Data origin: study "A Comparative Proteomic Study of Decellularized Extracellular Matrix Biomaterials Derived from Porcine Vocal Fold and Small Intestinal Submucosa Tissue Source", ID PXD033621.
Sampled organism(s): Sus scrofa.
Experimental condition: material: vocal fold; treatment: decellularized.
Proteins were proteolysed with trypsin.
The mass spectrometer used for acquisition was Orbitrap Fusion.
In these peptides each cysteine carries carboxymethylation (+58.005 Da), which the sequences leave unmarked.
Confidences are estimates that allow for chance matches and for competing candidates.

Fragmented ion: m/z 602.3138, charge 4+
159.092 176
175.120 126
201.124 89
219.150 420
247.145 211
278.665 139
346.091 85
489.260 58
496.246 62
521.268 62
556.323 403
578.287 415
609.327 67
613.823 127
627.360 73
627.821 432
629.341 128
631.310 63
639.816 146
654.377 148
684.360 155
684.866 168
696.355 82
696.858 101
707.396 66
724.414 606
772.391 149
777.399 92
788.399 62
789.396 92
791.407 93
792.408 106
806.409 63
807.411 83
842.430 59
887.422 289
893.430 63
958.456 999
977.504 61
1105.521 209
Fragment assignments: [(175.120, "y1"), (556.323, "y5"), (278.665, "y5 2+"), (627.360, "y6"), (724.414, "y7"), (521.268, "b9 2+"), (578.287, "b10 2+"), (627.821, "b11 2+"), (684.360, "b12 2+"), (777.399, "b13 2+"), (792.408, "b7-NH3"), (201.124, "int VT"), (159.092, "imm(W)"), (684.866, "b12 2+ 13C")]
Ranked matches:
- LRDVTHSTMNVLWEPAPGQVR - good
Calculated monoisotopic mass: 2405.2274 Da | Precursor mass error: -0.5 ppm | Intensity explained: 43% | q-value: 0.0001 | Order not shown by the fragments: L1-M9, P17-V20